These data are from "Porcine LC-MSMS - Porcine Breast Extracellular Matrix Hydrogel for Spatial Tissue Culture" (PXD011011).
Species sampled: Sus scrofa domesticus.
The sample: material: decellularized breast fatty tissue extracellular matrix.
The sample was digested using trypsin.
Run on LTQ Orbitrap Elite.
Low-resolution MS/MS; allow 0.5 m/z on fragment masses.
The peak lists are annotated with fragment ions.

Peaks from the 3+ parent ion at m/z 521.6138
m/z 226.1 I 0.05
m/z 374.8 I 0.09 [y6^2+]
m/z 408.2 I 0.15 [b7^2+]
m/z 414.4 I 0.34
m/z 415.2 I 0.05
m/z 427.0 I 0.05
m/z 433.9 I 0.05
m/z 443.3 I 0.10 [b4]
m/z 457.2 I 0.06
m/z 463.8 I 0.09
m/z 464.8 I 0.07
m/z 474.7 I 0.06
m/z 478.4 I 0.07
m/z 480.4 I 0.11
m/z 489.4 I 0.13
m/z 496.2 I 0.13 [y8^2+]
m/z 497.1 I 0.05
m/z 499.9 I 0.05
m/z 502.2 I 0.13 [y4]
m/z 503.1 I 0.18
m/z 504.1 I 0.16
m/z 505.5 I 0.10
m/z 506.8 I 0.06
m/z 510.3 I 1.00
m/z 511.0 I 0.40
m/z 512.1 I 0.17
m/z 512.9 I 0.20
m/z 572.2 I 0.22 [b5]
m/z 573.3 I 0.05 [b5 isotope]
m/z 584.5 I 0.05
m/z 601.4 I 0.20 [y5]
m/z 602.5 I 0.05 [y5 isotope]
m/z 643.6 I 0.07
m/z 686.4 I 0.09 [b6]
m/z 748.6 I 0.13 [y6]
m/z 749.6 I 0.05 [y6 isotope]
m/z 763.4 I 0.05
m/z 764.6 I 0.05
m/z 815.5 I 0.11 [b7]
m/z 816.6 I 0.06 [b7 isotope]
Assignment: RTNAENEFVNIKK (confidence 0.99)
Theoretical neutral mass: 1561.8213 Da
Matched intensity: 30%
Bond coverage: 6 of 12